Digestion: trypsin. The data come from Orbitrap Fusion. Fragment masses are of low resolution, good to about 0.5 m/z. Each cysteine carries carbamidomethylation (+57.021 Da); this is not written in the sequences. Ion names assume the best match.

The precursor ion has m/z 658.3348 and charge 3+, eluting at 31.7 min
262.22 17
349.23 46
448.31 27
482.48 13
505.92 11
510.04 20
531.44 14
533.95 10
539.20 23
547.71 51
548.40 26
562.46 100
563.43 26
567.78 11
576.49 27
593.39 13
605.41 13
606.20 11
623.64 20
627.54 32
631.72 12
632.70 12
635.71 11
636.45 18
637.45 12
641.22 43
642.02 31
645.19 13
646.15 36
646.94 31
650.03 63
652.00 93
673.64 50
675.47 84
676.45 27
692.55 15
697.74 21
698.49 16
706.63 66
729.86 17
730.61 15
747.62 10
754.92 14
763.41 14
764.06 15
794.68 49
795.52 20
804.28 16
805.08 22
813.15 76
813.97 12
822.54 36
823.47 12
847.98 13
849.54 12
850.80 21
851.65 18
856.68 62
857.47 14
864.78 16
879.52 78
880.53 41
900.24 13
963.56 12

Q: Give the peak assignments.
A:
  262.22 y2 +SR
  349.23 y3 +S
  448.31 y4 +V
  562.46 y5 +N
  675.47 y6 +L
  822.54 y7 +F
  879.52 y8 +G
  505.92 y9++ +M
  627.54 y11++ +EN
  805.08 y14++ +ELL
  849.54 b7
  963.56 b8 +N
  482.48 b8++
  547.71 b9++ +M
  576.49 b10++ +G
  650.03 b11++ +F
  706.63 b12++ +L
  763.41 b13++ +N
  813.15 b14++ +V
  856.68 b15++ +S
  900.24 b16++ +S
  563.43 y5 iso1
  676.45 y6 iso1
  823.47 y7 iso1
  880.53 y8 iso1

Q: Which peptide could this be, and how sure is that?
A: INHELLENMGFLNVSSR [almost certain]

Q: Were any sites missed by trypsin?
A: The peptide contains none.

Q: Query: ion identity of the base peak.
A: The ion y5 gives the peak at m/z 562.46; it corresponds to the last 5 residues (NVSSR), charge 1+.